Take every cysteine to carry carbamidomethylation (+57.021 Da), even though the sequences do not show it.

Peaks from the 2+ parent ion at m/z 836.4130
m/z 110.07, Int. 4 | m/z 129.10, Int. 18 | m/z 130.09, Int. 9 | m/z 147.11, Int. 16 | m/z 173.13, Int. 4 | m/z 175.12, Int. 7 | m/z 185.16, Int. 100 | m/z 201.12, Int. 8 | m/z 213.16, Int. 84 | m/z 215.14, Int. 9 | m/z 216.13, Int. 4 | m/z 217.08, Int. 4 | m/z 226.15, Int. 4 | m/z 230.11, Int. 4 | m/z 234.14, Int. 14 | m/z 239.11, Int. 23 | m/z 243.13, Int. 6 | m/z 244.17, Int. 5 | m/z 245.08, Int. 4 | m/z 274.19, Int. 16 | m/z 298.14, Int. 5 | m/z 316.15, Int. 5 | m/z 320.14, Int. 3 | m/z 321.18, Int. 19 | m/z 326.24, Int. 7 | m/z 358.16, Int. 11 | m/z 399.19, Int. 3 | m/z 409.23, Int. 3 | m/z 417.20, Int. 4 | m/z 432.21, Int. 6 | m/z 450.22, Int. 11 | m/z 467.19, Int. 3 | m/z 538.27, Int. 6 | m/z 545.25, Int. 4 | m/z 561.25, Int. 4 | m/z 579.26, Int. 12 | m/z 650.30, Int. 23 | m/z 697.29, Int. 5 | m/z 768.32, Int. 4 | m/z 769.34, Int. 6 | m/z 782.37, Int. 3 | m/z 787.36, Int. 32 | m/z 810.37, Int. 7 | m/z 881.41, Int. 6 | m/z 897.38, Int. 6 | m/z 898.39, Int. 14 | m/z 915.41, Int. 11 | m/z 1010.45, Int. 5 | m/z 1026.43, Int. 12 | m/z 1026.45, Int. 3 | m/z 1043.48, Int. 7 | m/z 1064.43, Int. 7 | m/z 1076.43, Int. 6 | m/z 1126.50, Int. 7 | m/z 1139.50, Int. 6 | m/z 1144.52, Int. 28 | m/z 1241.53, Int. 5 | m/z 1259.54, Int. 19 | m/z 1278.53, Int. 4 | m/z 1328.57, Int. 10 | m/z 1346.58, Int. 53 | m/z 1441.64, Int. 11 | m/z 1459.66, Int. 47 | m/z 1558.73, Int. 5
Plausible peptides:
#1 LVLSDTQQHAEESSK (prob. 0.99)
Modified residues: none
Calculated monoisotopic mass: 1670.8111 Da
Mass error: +0.2 ppm
Bonds covered: 14 of 14
Neutral mass: 1670.811 Da
Order not shown by the fragments: none
What each peak is: {"immonium H": 110.07, "y1-H2O": 129.10, "y1-NH3": 130.09, "y1": 147.11, "internal LS-CO": 173.13, "a2": 185.16, "internal LS": 201.12, "b2": 213.16, "y2-H2O": 216.13, "internal DT": 217.08, "internal TQ": 230.11, "y2": 234.14, "internal LSD-H2O": 298.14, "internal LSD": 316.15, "y3": 321.18, "b3": 326.24, "internal LSDT": 417.20, "y4": 450.22, "internal HAEE": 467.19, "y5-H2O": 561.25, "y5": 579.26, "y6": 650.30, "y7-H2O": 769.34, "y7": 787.36, "y8-NH3": 898.39, "y8": 915.41, "y9-NH3": 1026.45, "y9": 1043.48, "y10-H2O": 1126.50, "y10": 1144.52, "y11-H2O": 1241.53, "y11": 1259.54, "y12-H2O": 1328.57, "y12": 1346.58, "y13-H2O": 1441.64, "y13": 1459.66, "y14": 1558.73}

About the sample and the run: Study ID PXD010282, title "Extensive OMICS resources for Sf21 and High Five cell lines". Organisms in this study: Spodoptera frugiperda and Trichoplusia ni. The sample was digested using trypsin. These are deconvoluted peaks, so an ion of higher charge, the precursor included, can appear at its 1+ m/z.